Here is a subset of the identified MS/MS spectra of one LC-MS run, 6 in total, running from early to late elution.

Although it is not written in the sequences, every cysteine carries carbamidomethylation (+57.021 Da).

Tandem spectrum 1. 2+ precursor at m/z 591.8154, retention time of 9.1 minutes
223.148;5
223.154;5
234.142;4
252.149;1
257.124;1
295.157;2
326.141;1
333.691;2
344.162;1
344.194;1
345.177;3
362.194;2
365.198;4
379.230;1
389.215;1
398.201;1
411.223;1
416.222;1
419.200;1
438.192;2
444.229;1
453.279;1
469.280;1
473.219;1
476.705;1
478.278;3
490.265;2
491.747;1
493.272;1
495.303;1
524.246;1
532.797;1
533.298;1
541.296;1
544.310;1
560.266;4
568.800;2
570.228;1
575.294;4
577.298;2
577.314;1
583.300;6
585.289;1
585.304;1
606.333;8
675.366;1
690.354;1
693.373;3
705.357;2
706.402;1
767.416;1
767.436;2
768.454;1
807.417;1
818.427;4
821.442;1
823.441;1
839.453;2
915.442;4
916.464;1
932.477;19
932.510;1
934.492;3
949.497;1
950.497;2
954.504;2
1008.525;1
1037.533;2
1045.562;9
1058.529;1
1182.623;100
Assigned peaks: [(1182.623, "precursor"), (932.477, "y8"), (1045.562, "y9"), (606.333, "b5"), (583.300, "precursor-NH3(2+)"), (223.154, "a2"), (818.427, "y7"), (234.142, "y2"), (365.198, "b3"), (915.442, "y8-NH3"), (560.266, "y5-NH3"), (345.177, "y3-NH3"), (478.278, "b4"), (693.373, "b6"), (577.298, "y5"), (705.357, "y6"), (295.157, "b5-NH3(2+)"), (490.265, "y4"), (949.497, "b8"), (411.223, "b7(2+)"), (821.442, "b7"), (344.194, "y3-H2O"), (675.366, "b6-H2O"), (344.162, "QSQ internal"), (469.280, "INLQ internal")]
Candidate sequences:
* HINLQSQQSK (prob. 0.99)
Chemical formula: C49H83N17O17; Species: Flavobacterium johnsoniae; Residues whose order the peaks leave open: S9-K10

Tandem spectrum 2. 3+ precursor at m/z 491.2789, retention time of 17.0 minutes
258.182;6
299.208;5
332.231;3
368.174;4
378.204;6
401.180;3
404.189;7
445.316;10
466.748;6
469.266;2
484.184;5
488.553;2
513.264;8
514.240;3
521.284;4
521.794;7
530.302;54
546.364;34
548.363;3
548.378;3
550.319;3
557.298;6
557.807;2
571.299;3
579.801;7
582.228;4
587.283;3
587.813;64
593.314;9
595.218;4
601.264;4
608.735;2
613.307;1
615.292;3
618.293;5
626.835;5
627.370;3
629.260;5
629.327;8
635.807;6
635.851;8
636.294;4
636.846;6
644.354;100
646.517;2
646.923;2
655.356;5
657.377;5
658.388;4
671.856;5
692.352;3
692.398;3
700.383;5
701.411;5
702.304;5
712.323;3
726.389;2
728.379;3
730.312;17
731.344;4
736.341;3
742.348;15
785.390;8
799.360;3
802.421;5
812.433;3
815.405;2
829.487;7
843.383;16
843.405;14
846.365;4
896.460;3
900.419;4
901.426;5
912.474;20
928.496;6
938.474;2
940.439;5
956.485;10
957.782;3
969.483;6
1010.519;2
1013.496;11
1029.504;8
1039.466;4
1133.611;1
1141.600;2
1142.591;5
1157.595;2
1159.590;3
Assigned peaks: [(644.354, "y11(2+)"), (587.813, "y10(2+)"), (530.302, "y9(2+)"), (546.364, "y5"), (445.316, "y4"), (635.851, "y11-NH3(2+)"), (521.794, "y9-NH3(2+)"), (258.182, "y2-NH3"), (299.208, "IGK internal"), (514.240, "NRNE internal"), (332.231, "y3"), (1157.595, "y10-NH3")]
Candidate sequences:
* ALIDNRNETIGKK (prob. 0.99)
Chemical formula: C62H110N20O21; Species: Flavobacterium johnsoniae; Residues whose order the peaks leave open: A1-L2, N5-E8, G11-K13

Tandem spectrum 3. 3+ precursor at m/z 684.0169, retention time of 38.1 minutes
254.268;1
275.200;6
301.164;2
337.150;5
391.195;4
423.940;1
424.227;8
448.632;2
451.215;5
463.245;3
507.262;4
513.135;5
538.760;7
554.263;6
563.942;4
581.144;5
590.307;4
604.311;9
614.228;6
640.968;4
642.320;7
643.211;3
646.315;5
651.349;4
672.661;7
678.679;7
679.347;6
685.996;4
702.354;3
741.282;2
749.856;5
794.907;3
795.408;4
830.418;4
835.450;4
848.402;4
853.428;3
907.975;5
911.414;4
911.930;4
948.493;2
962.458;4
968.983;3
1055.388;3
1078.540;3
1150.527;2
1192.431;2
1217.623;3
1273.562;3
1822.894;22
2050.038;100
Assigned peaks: [(2050.038, "precursor"), (1822.894, "y15"), (604.311, "y5"), (538.760, "b9(2+)"), (646.315, "y16(3+)"), (830.418, "y14(2+)"), (391.195, "b3"), (795.408, "y13(2+)+i"), (507.262, "y4"), (702.354, "b6-NH3"), (794.907, "y13(2+)"), (968.983, "y16(2+)")]
Candidate sequences:
* LNYAEKDLEQNKPWSSK (prob. 0.90)
Chemical formula: C91H140N24O30; Species: Flavobacterium johnsoniae; Residues whose order the peaks leave open: E5-E9, Q10-K12, W14-K17

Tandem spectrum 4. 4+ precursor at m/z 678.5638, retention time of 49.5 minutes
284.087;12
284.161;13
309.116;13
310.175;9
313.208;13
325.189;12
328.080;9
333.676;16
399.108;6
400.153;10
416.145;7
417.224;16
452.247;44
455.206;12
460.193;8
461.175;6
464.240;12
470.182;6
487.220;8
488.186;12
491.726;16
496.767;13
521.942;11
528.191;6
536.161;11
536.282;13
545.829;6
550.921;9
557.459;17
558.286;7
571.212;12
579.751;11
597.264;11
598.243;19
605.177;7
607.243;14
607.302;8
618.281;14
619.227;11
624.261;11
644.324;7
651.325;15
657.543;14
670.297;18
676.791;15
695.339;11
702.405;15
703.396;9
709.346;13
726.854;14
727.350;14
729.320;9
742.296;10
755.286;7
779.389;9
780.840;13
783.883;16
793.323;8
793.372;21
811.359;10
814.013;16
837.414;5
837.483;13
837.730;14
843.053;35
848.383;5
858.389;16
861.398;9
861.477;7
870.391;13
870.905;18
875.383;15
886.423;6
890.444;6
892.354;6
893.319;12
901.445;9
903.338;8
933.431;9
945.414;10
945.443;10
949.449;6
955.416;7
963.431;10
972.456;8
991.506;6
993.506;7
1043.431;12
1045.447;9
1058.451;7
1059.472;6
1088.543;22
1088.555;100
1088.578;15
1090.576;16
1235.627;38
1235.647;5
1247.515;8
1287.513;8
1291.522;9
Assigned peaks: [(1088.555, "y10"), (452.247, "y4"), (1235.627, "y11"), (417.224, "y7(2+)"), (702.405, "y6"), (870.391, "y16(2+)"), (284.087, "b3-NH3"), (310.175, "y2"), (861.398, "y16-H2O(2+)"), (972.456, "b9"), (416.145, "b4"), (955.416, "b9-NH3"), (991.506, "y9"), (399.108, "b4-NH3"), (890.444, "y8"), (1059.472, "b10")]
Candidate sequences:
* ANDDVNKSQSSNDTFPTGMHIAAYK (prob. 0.90)
Chemical formula: C114H175N33O42S; Species: Flavobacterium johnsoniae; Residues whose order the peaks leave open: A1-D4, V5-Q9, S11-T14, H20-I21, Y24-K25

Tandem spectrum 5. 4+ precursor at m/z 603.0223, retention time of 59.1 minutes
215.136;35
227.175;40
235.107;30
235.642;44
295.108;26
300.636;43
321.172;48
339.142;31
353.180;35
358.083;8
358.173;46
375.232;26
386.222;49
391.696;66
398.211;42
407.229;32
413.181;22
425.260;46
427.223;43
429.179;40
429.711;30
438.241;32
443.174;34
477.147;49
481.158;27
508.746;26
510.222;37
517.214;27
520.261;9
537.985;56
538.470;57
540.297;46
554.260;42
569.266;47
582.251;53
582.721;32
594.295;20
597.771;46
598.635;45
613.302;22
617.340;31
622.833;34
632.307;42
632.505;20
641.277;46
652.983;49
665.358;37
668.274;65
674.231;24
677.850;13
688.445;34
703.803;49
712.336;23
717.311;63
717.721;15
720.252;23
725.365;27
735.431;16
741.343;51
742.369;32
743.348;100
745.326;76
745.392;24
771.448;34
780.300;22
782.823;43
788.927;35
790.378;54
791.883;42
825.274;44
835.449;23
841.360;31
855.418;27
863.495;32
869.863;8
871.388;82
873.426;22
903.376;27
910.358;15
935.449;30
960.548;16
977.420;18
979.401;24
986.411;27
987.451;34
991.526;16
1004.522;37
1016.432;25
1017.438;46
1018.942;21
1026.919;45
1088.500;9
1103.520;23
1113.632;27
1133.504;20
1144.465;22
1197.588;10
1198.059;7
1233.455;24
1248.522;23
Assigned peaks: [(871.388, "y7"), (668.274, "y11(2+)"), (537.985, "y19(4+)"), (703.803, "y12(2+)"), (321.172, "y5(2+)"), (425.260, "y3"), (540.297, "y4"), (1017.438, "y18-H2O(2+)"), (855.418, "b8-NH3"), (986.411, "y8"), (712.336, "b13(2+)"), (1248.522, "y10"), (1133.504, "y9")]
Candidate sequences:
* FLPDGKVDMASDFDDDTDIHR (prob. 0.90)
Chemical formula: C103H153N27O38S; Species: Flavobacterium johnsoniae; Residues whose order the peaks leave open: F1-L2, P3-M9, I19-R21

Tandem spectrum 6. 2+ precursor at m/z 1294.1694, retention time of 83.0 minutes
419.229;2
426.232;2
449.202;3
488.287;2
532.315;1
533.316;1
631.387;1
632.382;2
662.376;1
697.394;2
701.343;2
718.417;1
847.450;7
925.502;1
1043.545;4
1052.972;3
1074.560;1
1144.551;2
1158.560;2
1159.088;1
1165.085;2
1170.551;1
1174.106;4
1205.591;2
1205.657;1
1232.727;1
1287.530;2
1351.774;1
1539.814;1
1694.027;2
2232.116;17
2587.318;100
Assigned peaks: [(2232.116, "y20"), (847.450, "y8"), (419.229, "y4"), (532.315, "y5"), (631.387, "y6"), (1074.560, "y10"), (718.417, "y7")]
Candidate sequences:
* EILPELNNQSVFEQVESVLNTGK (prob. 0.90)
Chemical formula: C113H183N29O40; Species: Flavobacterium johnsoniae; Residues whose order the peaks leave open: E1-L3, P4-E13, Q14-V15, N20-K23

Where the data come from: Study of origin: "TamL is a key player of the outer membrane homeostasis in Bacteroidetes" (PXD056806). The biological material was derived from Flavobacterium johnsoniae. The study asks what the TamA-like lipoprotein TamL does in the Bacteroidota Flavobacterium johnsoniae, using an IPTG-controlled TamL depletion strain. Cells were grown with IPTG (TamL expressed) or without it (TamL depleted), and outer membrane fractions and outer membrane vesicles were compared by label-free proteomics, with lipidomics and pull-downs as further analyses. Experimental condition: medium: CYE medium. The protease here was trypsin. For these measurements the instrument was timsTOF Pro.